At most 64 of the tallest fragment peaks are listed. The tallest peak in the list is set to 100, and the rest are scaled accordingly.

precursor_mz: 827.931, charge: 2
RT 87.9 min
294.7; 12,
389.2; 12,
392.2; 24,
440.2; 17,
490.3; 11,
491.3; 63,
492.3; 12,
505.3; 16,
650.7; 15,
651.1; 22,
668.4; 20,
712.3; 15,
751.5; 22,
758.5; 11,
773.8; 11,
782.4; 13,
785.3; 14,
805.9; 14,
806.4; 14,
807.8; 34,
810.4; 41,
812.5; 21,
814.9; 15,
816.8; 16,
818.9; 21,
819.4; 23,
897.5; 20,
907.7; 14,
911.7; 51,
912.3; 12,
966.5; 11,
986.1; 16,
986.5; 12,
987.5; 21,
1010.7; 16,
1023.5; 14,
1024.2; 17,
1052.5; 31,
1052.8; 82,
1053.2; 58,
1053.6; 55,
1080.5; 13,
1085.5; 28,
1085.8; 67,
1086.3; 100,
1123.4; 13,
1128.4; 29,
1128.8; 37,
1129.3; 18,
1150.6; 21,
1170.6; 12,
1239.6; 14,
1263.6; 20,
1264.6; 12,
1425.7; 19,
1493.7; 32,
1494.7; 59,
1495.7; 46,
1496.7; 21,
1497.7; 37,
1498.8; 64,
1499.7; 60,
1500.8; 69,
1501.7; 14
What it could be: {"(tmtpro)-SLYTQLC(cam)FYR": "90%"}
PTMs: a TMTpro tag on the N-terminus and carbamidomethylation on C7
Chemical formula: C70[13C]7H116N16[15N]2O20S
Calculated monoisotopic mass: 1653.8510 Da
From protein: DNA polymerase alpha catalytic subunit (POLA1, P09884)
Species: Homo sapiens
Precursor neutral mass: 1653.847 Da
Order not fixed by the main ion series: T4-Q5, F8-R10
What each peak is:
758.5	y5
987.5	y7
1150.6	y8
1263.6	y9
392.2	b1
505.3	b2
668.4	b3
897.5	b5
1010.7	b6
1170.6	b7
751.5	b4-18
818.9	p-18^2
1264.6	y9 isotope

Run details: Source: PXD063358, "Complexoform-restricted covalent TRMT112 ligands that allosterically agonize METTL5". Origin (species): Homo sapiens. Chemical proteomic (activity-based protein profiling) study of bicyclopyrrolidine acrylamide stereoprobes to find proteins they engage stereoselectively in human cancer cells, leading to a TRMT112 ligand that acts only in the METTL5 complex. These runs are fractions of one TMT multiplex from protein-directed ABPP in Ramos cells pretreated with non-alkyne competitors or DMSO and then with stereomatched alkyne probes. The sample: strain: Ramos; material: cells; extract: streptavidin enrichment of probe-labelled proteins (protein-directed ABPP); method: TMT multiplex, MS3, Orbitrap; multiplexed conditions: DMSO or competitors FWG-1A, FWG-1B, FWG-2A, FWG-2B (50 µM, 3 h) followed by alkyne probes FWG-3A, FWG-3B, FWG-4A, FWG-4B (10 µM, 1 h); fraction: 01. Proteins were proteolysed with trypsin. Precursor fragmentation: CID. MS2 resolution: low (0.5 m/z tolerance).